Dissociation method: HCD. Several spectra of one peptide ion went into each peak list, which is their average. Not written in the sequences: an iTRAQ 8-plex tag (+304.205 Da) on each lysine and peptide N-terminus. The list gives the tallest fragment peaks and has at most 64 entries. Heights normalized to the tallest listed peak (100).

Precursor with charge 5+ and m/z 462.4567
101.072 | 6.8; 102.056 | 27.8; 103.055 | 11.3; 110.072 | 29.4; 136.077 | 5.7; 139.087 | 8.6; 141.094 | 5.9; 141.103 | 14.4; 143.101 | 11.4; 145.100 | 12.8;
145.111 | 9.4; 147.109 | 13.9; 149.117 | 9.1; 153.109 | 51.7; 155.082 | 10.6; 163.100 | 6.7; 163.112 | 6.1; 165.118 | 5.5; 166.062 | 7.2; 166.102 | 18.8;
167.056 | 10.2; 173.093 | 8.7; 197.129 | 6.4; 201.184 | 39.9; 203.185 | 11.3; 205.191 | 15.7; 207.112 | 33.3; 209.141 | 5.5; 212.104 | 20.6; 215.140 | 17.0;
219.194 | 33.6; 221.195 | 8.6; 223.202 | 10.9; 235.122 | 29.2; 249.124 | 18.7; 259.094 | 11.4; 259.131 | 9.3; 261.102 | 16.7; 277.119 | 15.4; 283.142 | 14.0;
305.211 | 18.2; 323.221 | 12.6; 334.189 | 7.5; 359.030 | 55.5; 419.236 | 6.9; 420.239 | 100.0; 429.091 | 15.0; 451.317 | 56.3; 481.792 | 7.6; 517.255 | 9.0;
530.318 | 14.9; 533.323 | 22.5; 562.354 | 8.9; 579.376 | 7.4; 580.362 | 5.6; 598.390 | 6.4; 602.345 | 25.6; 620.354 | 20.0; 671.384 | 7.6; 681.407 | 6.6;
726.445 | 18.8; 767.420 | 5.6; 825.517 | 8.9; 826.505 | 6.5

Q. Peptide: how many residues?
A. Number of residues: 15.

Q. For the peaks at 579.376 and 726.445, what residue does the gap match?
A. The gap equals 147.069 and corresponds to phenylalanine (F), which has a residue mass of 147.068.

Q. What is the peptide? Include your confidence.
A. DISFEAPNAPHVFQK
Probability: 0.99
Not ruled out: none

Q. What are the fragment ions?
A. 101.07 imm. Q, 102.06 imm. E, 110.07 imm. H, 283.14 internal APN, 305.21 intact tag, 334.19 internal PHV, 420.24 b1, 451.32 y1, 481.79 y5++, 517.26 internal PNAPH, 530.32 y6++, 533.32 b2, 562.35 y2-NH3, 579.38 y2, 602.35 b3-H2O, 620.35 b3, 671.38 y9++, 726.45 y3, 767.42 b4, 825.52 y4

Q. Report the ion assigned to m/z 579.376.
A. It is y2 at m/z 579.376: the last 2 residues (QK), charge 1+.